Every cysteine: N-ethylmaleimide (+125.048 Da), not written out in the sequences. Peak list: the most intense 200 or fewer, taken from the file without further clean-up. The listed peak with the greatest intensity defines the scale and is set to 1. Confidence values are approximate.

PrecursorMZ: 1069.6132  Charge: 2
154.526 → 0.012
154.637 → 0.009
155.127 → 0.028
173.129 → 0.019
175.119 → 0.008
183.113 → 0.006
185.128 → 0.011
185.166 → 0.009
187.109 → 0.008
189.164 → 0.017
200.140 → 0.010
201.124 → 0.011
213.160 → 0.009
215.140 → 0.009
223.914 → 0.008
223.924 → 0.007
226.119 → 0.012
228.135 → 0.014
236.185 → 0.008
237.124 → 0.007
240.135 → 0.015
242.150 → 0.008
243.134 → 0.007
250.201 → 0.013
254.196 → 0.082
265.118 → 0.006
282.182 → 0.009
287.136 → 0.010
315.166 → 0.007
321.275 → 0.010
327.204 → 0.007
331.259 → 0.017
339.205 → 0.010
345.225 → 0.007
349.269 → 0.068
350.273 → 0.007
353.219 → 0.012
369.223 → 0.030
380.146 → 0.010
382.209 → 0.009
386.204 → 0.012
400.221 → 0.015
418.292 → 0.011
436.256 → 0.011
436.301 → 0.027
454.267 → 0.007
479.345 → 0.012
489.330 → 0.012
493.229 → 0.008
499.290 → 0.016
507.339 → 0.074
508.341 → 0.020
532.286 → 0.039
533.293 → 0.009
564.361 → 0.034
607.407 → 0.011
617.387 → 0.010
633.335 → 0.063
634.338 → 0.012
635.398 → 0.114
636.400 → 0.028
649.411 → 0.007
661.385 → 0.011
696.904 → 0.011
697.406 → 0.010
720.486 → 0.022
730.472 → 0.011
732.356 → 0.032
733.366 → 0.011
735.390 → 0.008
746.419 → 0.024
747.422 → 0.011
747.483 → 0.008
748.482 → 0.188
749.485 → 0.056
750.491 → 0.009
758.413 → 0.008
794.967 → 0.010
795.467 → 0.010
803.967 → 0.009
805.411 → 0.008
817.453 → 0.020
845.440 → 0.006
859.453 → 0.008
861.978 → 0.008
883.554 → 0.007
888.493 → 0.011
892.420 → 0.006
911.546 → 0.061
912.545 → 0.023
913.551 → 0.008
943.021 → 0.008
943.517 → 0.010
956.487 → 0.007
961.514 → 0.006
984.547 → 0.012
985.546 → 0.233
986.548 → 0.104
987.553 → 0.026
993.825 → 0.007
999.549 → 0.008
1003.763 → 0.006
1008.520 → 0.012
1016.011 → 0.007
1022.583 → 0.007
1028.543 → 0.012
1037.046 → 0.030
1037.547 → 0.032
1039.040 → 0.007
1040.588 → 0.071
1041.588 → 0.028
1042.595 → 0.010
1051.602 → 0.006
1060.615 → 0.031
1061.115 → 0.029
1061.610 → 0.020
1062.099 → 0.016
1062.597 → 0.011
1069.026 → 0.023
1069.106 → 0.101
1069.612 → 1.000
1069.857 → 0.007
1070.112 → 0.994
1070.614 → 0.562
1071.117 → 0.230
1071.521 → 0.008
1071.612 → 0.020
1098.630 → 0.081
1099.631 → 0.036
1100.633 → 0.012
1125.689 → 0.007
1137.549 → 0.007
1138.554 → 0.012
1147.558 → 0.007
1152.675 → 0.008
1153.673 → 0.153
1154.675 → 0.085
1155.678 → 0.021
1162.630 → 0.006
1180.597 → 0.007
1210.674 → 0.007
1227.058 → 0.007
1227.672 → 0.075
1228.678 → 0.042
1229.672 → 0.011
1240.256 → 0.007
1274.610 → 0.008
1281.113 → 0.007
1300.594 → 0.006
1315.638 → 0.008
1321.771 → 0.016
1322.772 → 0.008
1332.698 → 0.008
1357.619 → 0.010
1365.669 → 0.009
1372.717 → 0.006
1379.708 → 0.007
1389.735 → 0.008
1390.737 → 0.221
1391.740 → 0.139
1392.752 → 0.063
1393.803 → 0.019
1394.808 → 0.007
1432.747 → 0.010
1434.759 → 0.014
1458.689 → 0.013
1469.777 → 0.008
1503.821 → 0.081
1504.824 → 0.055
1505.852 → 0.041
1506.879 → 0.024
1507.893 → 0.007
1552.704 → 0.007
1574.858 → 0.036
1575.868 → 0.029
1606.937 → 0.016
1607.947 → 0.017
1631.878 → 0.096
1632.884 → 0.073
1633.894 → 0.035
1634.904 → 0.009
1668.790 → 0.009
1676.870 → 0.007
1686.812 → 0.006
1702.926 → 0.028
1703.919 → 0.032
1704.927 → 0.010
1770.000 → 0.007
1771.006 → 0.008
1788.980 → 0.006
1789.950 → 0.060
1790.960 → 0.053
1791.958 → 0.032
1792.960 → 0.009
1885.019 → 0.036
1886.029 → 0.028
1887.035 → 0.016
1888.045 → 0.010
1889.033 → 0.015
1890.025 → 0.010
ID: K(+8)LVSAGAIYELPAALTYDVK(+8) (0.99)
Mods: a heavy SILAC label on K1 and a heavy SILAC label on K20
Calculated mass: 2137.2006 Da
Mass error: +5.3 ppm
Cleavages seen: 18 of 19
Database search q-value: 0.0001
Source protein: alpha-glucosidase (CD98hc, A0A0B4KGE4)
Measured neutral mass: 2137.212 Da
Order not shown by the fragments: K1-L2
Annotation: 155.127 y(1), 185.128 internal AI, 185.166 internal LV-28, 187.109 internal VS, 213.160 internal LV, 215.140 internal LT, 236.185 y(2)-18, 237.124 internal TY-28, 240.135 internal PAA, 242.150 internal GAI, 243.134 internal EL, 250.201 b(2), 254.196 y(2), 265.118 internal TY, 282.182 internal LPA, 287.136 internal SAGA, 315.166 internal VSAG, 321.275 a(3), 331.259 b(3)-18, 349.269 b(3), 350.273 b(3) M+1, 353.219 internal LPAA, 369.223 y(3), 380.146 internal TYD, 418.292 b(4)-18, 436.301 b(4), 454.267 internal PAALT, 479.345 a(5), 489.330 b(5)-18, 493.229 internal LTYD, 507.339 b(5), 508.341 b(5) M+1, 532.286 y(4), 533.293 y(4) M+1, 564.361 b(6), 607.407 a(7), 617.387 b(7)-18, 633.335 y(5), 634.338 y(5) M+1, 635.398 b(7), 636.400 b(7) M+1, 661.385 b(13)(2+), 696.904 b(14)(2+), 697.406 b(14)(2+) M+1, 720.486 a(8), 730.472 b(8)-18, 746.419 y(6), 747.422 y(6) M+1, 748.482 b(8), 749.485 b(8) M+1, 750.491 b(8) M+2, 794.967 b(16)-18(2+), 795.467 b(16)-18(2+) M+1, 803.967 b(16)(2+), 817.453 y(7), 883.554 a(9), 888.493 y(8), 911.546 b(9), 912.545 b(9) M+1, 913.551 b(9) M+2, 943.021 b(18)(2+), 943.517 b(18)(2+) M+1, 985.546 y(9), 986.548 y(9) M+1, 987.553 y(9) M+2, 1022.583 b(10)-18, 1040.588 b(10), 1041.588 b(10) M+1, 1042.595 b(10) M+2, 1069.612 precursor(2+), 1070.112 precursor(2+) M+1, 1070.614 precursor(2+) M+2, 1071.117 precursor(2+) M+3, 1098.630 y(10), 1099.631 y(10) M+1, 1100.633 y(10) M+2, 1153.673 b(11), 1154.675 b(11) M+1, 1155.678 b(11) M+2, 1227.672 y(11), 1228.678 y(11) M+1, 1229.672 y(11) M+2, 1321.771 b(13), 1322.772 b(13) M+1, 1372.717 y(12)-18, 1390.737 y(12), 1391.740 y(12) M+1, 1392.752 y(12) M+2, 1503.821 y(13), 1504.824 y(13) M+1, 1574.858 y(14), 1575.868 y(14) M+1, 1606.937 b(16), 1607.947 b(16) M+1, 1631.878 y(15), 1632.884 y(15) M+1, 1633.894 y(15) M+2, 1634.904 y(15) M+3, 1702.926 y(16), 1703.919 y(16) M+1, 1704.927 y(16) M+2, 1770.000 b(17), 1771.006 b(17) M+1, 1789.950 y(17), 1790.960 y(17) M+1, 1791.958 y(17) M+2, 1792.960 y(17) M+3, 1885.019 b(18), 1886.029 b(18) M+1, 1887.035 b(18) M+2, 1888.045 b(18) M+3, 1889.033 y(18), 1890.025 y(18) M+1

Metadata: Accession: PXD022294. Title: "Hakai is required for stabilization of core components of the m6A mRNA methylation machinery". This one is from Drosophila melanogaster. Sample conditions: strain: S2R+; material: cells; silac mix: Hakai knockdown (heavy) vs lacZ control knockdown (light), forward. The proteins underwent trypsin digestion. The peptide ions were fragmented by HCD; the mass spectrometer was Q Exactive Plus.